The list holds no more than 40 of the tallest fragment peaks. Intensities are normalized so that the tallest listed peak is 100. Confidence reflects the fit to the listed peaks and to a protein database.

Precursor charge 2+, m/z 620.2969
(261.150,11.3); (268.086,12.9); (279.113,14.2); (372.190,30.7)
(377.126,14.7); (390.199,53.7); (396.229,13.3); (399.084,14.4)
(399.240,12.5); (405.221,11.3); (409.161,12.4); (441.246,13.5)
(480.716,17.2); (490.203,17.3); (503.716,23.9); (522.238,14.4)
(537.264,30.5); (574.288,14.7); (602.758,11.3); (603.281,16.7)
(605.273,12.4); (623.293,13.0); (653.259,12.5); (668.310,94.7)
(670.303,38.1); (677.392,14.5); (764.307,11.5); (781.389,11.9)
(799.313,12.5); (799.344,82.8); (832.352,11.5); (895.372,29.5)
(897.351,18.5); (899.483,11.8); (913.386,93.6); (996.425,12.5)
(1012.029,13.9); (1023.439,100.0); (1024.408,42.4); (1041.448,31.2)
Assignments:
- y3 +E[+57.0215]GK, 390.20
- y4 +F, 537.26
- y5 +M, 668.31
- y6 +M, 799.34
- y7 +N, 913.39
- y8 +Q, 1041.45
- b4, 441.25
- y3-H2O, 372.19
- y7-H2O, 895.37
- y8-H2O, 1023.44
- y8-NH3, 1024.41
Peptide candidates:
* VVQNMMFE[+57.0215]GK, probability 55%
* VVQNMMFEGK[+57.0215], probability 15%
The doubt is over which residue is modified.

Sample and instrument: Origin (species): Mus musculus. Digestion was done with trypsin.